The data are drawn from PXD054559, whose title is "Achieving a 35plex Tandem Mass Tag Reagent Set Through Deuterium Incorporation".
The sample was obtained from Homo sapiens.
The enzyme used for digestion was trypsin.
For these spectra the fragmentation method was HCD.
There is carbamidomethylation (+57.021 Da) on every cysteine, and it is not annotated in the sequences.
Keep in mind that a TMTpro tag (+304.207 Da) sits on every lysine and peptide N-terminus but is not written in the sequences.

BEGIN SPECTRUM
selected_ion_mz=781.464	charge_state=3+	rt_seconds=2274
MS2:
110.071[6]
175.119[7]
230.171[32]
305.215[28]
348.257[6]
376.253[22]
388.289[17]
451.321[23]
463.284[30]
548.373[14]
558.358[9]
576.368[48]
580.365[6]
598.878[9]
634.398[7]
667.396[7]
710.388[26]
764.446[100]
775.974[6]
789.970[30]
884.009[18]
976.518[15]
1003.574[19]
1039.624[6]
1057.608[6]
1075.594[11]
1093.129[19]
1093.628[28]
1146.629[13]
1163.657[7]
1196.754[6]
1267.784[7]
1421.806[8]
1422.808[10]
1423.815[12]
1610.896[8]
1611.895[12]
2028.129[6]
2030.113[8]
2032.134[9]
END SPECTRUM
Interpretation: ASLPSSEVAKPSEK
P(correct): 0.99
Calculated mass: 2341.3675 Da | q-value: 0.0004 | Source protein: Zinc finger transcription factor Trps1 (TRPS1, Q9UHF7) | Observed mass: 2341.370 Da
Explained peaks:
- 764.446: y4
- 576.368: b3
- 789.970: b10 2+
- 463.284: b2
- 305.215: whole tag
- 451.321: y1
- 376.253: b1
- 884.009: y11 2+
- 976.518: b7
- 548.373: a3
- 1146.629: b9
- 1075.594: b8
- 558.358: b3-H2O
- 598.878: y5 2+
- 634.398: y6 2+
- 667.396: y3
- 1267.784: y6
- 580.365: y2
- 348.257: a1
- 1196.754: y5